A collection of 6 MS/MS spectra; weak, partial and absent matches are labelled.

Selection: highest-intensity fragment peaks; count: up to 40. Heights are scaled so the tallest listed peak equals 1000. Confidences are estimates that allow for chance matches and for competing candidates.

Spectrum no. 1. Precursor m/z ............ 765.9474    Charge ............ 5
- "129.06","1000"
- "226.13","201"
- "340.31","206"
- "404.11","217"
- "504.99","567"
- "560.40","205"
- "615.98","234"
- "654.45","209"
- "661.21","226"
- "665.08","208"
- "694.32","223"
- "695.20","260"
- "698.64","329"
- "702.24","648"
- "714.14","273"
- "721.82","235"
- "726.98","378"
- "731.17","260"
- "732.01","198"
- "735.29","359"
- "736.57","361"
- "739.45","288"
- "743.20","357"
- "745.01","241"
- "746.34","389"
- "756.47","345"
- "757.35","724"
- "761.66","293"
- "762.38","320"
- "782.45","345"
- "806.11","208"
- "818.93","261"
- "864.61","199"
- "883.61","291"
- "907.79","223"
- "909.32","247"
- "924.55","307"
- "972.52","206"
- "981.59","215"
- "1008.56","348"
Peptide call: not identified

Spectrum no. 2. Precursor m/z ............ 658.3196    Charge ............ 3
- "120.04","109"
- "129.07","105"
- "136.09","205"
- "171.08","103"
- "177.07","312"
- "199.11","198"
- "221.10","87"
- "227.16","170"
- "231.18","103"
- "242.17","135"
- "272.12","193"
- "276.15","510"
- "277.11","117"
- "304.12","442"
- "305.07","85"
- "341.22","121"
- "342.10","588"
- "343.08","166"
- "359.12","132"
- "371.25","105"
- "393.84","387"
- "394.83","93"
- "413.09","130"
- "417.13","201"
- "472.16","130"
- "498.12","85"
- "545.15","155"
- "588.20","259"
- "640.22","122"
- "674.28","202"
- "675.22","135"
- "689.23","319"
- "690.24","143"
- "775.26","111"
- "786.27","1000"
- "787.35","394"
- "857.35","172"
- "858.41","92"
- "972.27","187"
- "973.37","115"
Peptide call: none found

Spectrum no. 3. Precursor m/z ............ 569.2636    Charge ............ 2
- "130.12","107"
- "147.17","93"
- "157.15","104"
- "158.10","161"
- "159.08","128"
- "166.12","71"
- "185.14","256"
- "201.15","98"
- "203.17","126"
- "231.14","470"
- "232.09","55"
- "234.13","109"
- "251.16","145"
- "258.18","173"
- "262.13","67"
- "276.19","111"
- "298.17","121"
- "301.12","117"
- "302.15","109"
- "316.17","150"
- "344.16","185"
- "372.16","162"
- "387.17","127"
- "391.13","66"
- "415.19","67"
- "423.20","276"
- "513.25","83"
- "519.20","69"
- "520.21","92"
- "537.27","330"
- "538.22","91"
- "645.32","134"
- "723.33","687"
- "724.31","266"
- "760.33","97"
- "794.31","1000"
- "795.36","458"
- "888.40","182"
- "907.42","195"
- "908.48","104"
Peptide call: DDLY[Phospho]KYIK
Match probability: 0.55
Runners-up: DDLYKY[Phospho]IK, probability 0.40
The peaks do not settle the modification site.
Fragment matches for the leading candidate: y5 = 794.31 | b2 = 231.14 | y5 M+1 = 795.36 | y3 = 423.20 | y6 = 907.42 | b3 = 344.16 | a3 = 316.17 | y4^2 = 276.19 | y1-NH3 = 130.12 | y6 M+1 = 908.48 | y1 = 147.17

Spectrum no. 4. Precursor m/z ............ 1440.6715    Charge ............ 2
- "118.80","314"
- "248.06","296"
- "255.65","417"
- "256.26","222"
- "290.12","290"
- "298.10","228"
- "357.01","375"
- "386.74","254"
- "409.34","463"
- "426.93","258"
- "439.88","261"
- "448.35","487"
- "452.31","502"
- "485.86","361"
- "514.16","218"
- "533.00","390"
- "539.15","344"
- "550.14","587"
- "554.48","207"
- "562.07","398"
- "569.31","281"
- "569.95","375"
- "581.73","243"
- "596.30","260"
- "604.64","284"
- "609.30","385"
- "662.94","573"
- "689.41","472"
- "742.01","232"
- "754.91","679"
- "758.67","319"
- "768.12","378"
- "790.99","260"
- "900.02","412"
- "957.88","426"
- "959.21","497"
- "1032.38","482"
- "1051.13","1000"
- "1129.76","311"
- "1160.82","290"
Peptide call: no confident match

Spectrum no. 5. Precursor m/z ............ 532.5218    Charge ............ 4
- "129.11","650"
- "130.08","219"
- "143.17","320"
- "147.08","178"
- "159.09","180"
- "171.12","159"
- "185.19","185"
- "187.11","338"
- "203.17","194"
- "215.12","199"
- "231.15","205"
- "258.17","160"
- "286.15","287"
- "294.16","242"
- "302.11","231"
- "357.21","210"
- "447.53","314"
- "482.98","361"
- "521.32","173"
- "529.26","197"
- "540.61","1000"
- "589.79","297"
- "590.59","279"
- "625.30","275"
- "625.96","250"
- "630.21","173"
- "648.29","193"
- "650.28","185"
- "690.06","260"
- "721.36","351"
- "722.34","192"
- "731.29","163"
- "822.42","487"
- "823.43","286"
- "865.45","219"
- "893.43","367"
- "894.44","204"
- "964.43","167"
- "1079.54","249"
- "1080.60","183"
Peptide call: KDLLS[Phospho]N[Deamidated]IVVDAVLSVADM[Oxidation]K
Match probability: 0.98
Modified residues: phosphorylation on S5, deamidation on N6 and oxidation on M18
Theoretical neutral mass: 2126.0582 Da
Error: -0.0 ppm
Fragment matches: b10-H3PO4^2 = 540.61 | y1-H2O = 129.11 | y17-H3PO4^2 = 893.43 | b8^2 = 482.98 | b10^2 = 589.79 | b11^2 = 625.30 | y2 = 294.16 | b7 = 865.45 | b3 = 357.21 | y6-H2O = 648.29 | y1 = 147.08 | b8 = 964.43 | b13^2 = 731.29

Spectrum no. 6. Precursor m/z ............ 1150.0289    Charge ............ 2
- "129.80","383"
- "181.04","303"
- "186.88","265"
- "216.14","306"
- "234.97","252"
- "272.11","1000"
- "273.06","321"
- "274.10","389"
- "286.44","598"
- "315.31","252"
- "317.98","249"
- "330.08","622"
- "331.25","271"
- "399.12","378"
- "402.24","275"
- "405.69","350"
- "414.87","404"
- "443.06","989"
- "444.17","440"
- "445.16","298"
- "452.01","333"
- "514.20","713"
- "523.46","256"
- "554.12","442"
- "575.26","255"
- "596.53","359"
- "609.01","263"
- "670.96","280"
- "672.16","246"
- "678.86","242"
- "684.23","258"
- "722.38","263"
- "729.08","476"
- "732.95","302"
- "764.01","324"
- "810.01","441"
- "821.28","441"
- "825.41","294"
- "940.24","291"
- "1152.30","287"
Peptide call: unassigned

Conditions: Derived from Plasmodium berghei anka. Sample details: strain: ANKA. Expect fragment mass errors of up to 0.5 m/z.